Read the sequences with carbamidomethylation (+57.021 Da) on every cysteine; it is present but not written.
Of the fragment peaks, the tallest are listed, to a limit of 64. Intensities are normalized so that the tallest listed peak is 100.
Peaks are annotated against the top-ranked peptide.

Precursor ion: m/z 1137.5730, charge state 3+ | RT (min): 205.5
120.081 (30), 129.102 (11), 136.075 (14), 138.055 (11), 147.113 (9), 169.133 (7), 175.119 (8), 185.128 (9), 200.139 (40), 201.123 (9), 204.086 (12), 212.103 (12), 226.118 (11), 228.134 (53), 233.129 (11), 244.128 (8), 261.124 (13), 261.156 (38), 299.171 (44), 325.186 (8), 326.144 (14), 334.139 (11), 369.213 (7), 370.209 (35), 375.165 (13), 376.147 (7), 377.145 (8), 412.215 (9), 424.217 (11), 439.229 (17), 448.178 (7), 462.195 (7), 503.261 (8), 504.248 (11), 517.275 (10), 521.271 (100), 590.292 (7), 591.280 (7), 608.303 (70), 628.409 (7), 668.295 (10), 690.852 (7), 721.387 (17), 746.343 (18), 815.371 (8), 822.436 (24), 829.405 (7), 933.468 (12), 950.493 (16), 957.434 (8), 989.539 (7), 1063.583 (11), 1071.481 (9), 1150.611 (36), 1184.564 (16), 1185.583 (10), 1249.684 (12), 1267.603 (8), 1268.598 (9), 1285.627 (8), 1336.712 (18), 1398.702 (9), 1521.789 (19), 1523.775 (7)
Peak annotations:
y1: 147.113
y2: 261.156
y3: 424.217
y4: 521.271
y5: 608.303
y6: 721.387
y7: 822.436
y8: 950.493
y9: 1063.583
y10: 1150.611
y11: 1249.684
y12: 1336.712
y15: 1521.789
y19++: 933.468
b2: 228.134
b3: 299.171
b4: 370.209
b5: 517.275
b8: 746.343
b10: 957.434
b11: 1071.481
b12: 1184.564
b13: 1285.627
b14: 1398.702
y1-H2O: 129.102
y2-NH3: 244.128
y4-H2O: 503.261
y4-NH3: 504.248
y5-H2O: 590.292
y5-NH3: 591.280
b13-H2O: 1267.603
b13-NH3: 1268.598
a2: 200.139
internal-IA: 185.128
internal-SL: 201.123
internal-PN: 212.103
internal-PY-CO: 233.129
internal-PY: 261.124
internal-PNN: 326.144
internal-FGE: 334.139
internal-PYN: 375.165
internal-FGGD: 377.145
internal-PNNI: 439.229
internal-SPYN: 462.195
Imm-F: 120.081
Imm-Y: 136.075
First choice: NIAAFGGDPNNITLFGESAGGASVSLQTLSPYNK [near certain]
Modifications: none
Chemical formula: C150H232N40O51
Calculated monoisotopic mass: 3409.6790 Da
Precursor mass error: +5.3 ppm
Explained intensity: 85%
Bonds covered: 24 of 33
From protein: Bile salt-activated lipase (CEL, P19835)
Species: Homo sapiens
Measured neutral mass: 3409.697 Da
Residues the ladder does not order: N1-I2, G6-D8, P9-N10, G16-A19, G20-A22

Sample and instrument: The material is from Homo sapiens. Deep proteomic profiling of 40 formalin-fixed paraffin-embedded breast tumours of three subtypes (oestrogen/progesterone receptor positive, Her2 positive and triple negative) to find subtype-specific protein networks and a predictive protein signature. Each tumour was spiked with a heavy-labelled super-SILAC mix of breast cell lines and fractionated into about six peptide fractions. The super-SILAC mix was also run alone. The protease here was trypsin. The experiment used HCD for fragmentation.